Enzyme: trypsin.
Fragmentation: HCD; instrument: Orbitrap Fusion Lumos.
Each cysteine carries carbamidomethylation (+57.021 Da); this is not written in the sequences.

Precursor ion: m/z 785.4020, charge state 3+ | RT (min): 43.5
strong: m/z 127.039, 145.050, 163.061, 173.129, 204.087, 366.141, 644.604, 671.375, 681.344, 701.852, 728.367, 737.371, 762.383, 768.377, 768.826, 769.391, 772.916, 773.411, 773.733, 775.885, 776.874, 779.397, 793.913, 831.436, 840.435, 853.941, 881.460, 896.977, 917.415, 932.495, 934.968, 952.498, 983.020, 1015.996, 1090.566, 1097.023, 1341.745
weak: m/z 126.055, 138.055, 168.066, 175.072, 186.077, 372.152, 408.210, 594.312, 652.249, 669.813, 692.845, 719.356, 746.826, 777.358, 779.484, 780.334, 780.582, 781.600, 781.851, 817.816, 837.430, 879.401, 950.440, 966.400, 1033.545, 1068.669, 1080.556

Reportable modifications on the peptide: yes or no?
No.

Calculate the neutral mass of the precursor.
2353.184 Da, calculated as (m/z − 1.00728) × 3.

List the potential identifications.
{"SSGGTTALRPSASTQALSSSVSSSK": "near certain"}

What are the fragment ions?
768.377 [y8] | 737.371 [b16²⁺] | 881.460 [y9] | 779.397 [p-H2O³⁺] | 952.498 [y10] | 983.020 [y20²⁺] | 793.913 [b17²⁺] | 681.344 [y7] | 1090.566 [y23²⁺] | 896.977 [y18²⁺] | 932.495 [y19²⁺] | 831.436 [b9] | 701.852 [b15²⁺] | 762.383 [y16²⁺] | 728.367 [b16-H2O²⁺] | 840.435 [y17²⁺] | 837.430 [b18²⁺] | 1080.556 [y11] | 692.845 [b15-H2O²⁺] | 175.072 [b2] | 594.312 [y6] | 1033.545 [y21²⁺] | 408.210 [y4] | 372.152 [b5-H2O]